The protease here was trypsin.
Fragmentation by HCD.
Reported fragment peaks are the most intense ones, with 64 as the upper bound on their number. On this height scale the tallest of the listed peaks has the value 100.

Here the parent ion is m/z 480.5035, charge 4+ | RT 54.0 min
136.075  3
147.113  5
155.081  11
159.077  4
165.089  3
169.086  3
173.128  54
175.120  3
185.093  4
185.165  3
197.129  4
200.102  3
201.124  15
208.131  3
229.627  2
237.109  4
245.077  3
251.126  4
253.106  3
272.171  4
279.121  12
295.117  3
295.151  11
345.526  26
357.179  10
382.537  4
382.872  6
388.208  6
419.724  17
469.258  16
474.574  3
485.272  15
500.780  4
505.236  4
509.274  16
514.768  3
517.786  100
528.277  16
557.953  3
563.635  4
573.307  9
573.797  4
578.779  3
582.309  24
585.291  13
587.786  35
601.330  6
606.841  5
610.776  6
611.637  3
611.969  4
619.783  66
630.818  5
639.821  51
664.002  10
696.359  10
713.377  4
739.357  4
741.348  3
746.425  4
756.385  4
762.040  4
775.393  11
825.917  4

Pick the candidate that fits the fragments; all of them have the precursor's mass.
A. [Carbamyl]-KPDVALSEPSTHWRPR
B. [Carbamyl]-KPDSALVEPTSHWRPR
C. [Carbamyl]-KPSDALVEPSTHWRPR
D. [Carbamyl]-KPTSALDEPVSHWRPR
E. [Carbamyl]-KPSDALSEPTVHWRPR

Candidate D, [Carbamyl]-KPTSALDEPVSHWRPR.

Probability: 0.99
Explained peaks: y1 (175.120) | y2 (272.171) | y6++ (419.724) | y7++ (469.258) | y8++ (517.786) | y8+++ (345.526) | y9++ (582.309) | y10++ (639.821) | y11++ (696.359) | y13++ (775.393) | y14++ (825.917) | b5 (528.277) | b7 (756.385) | y8-NH3++ (509.274) | y9-H2O++ (573.307) | y9-NH3++ (573.797) | y10-H2O++ (630.818) | b7-NH3 (739.357) | int SA (159.077) | int PV (197.129) | int DE (245.077) | int PTSA (357.179) | int PTSALD (585.291)